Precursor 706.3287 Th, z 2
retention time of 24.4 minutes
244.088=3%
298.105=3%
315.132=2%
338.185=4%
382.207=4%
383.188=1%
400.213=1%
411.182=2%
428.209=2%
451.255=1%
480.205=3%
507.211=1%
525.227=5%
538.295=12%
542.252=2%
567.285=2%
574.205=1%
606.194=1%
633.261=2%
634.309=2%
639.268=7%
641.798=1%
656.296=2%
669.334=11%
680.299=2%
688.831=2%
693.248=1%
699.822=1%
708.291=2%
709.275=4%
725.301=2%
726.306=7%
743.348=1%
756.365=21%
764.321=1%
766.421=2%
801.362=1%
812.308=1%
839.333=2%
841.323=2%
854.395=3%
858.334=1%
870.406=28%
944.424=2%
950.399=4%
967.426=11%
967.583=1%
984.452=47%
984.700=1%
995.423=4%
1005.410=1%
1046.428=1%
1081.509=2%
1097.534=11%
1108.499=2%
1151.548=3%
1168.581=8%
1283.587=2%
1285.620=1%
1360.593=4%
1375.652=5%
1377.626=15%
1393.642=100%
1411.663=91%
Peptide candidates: {"QDALNNSMSLYR": "99%"}
Theoretical neutral mass: 1410.6562 Da | Error: -9.4 ppm | Explained intensity: 60% | Bond coverage: 9 of 11 | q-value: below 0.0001 | Observed mass: 1410.643 Da | Order taken from the database: S9-L10, Y11-R12
Fragment matches: 1411.663 precursor, 984.452 y8, 870.406 y7, 756.365 y6, 538.295 y4, 1097.534 y9, 967.426 y8-NH3, 669.334 y5, 1168.581 y10, 639.268 b6-NH3, 726.306 b7-NH3, 525.227 b5-NH3, 338.185 y2, 298.105 b3-NH3, 1151.548 y10-NH3, 244.088 b2, 542.252 b5, 428.209 b4, 315.132 b3, 411.182 b4-NH3, 656.296 b6, 1283.587 y11, 400.213 a4

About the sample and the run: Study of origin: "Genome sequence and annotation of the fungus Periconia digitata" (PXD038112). The sample was sourced from Periconia digitata. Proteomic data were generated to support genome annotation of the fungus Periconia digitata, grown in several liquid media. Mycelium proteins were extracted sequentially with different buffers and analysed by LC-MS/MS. Experimental condition: strain: Y3 (CNCM I-4278); material: mycelium. The digesting enzyme was trypsin. Which instrument? timsTOF Pro.